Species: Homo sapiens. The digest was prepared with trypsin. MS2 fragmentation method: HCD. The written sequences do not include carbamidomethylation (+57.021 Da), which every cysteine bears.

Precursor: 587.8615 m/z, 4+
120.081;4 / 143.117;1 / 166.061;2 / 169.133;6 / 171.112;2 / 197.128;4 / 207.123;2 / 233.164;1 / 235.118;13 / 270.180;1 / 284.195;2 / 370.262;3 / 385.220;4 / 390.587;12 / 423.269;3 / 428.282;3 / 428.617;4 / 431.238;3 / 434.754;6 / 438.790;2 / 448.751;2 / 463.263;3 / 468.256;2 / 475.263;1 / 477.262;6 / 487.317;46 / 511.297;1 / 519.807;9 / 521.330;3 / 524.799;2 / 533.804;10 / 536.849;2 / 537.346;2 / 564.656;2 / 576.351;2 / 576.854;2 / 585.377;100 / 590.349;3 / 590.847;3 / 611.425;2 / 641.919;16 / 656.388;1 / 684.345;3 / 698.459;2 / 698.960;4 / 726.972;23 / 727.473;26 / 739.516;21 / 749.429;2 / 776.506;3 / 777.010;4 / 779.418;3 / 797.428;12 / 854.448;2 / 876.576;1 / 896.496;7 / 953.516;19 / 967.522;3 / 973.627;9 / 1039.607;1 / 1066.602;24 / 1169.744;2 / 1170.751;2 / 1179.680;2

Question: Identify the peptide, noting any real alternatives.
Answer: FLQHGTLVGLLPVPHPILIRK
Assignment confidence: 99%

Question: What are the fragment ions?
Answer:
mz,ion
585.377,y10²⁺
487.317,y8²⁺
727.473,y13²⁺ isotope
1066.602,b10
726.972,y13²⁺
739.516,y6
953.516,b9
641.919,y11²⁺
235.118,internal PH
797.428,b7
390.587,y10³⁺
533.804,b10²⁺
973.627,y8
896.496,b8
477.262,b9²⁺
169.133,internal PV-CO
197.128,internal PV
428.617,y11³⁺ isotope
777.010,y14²⁺ isotope
120.081,Imm-F
698.960,y12²⁺ isotope
776.506,y14²⁺
431.238,internal PVPH
684.345,b6
428.282,y11³⁺
590.847,b11²⁺ isotope
590.349,b11²⁺
779.418,b7-H2O
370.262,y6²⁺
698.459,y12²⁺
524.799,b10-H2O²⁺
1179.680,b11
537.346,y9²⁺ isotope
284.195,internal GLL
171.112,internal GL
1170.751,y10 isotope
448.751,b8²⁺
536.849,y9²⁺
438.790,y7²⁺
468.256,b9-H2O²⁺
207.123,internal PH-CO
1169.744,y10
876.576,y7
270.180,internal LVG
233.164,a2
143.117,internal GL-CO